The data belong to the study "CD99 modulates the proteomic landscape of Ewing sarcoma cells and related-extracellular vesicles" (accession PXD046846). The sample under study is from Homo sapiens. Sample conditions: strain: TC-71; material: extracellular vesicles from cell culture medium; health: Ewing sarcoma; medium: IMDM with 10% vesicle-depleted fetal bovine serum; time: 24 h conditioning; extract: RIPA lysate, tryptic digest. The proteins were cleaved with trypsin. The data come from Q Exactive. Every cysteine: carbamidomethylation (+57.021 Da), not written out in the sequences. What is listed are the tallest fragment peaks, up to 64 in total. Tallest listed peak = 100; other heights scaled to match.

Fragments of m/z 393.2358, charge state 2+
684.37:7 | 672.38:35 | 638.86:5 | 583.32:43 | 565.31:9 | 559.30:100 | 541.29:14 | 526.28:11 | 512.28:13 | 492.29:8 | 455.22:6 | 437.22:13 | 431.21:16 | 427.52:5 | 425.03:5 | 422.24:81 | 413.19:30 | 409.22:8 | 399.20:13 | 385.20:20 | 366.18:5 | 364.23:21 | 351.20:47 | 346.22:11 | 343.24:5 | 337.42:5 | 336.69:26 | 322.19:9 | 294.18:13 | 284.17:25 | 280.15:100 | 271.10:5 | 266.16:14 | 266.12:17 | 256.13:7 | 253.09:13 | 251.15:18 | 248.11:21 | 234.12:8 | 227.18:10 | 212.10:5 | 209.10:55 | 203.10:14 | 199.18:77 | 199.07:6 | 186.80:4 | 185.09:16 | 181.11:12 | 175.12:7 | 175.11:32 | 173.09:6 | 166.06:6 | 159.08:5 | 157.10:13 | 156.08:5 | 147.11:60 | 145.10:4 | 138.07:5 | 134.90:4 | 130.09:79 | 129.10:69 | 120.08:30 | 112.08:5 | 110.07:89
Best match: LLHAGFK (0.99)
Modified residues: none
Matched intensity: 70%
Bond coverage: 6 of 6
Marked peaks: y1 (147.11); y2 (294.18); y3 (351.20); y4 (422.24); y5 (559.30); y5++ (280.15); y6 (672.38); y6++ (336.69); b2 (227.18); b3 (364.23); b5 (492.29); y1-H2O (129.10); y1-NH3 (130.09); b3-H2O (346.22); a2 (199.18); int(HA-CO) (181.11); int(HA) (209.10); int(LH) (251.15); int(HAG) (266.12); int(LHA) (322.19); int(HAGF) (413.19); imm(H) (110.07); imm(F) (120.08)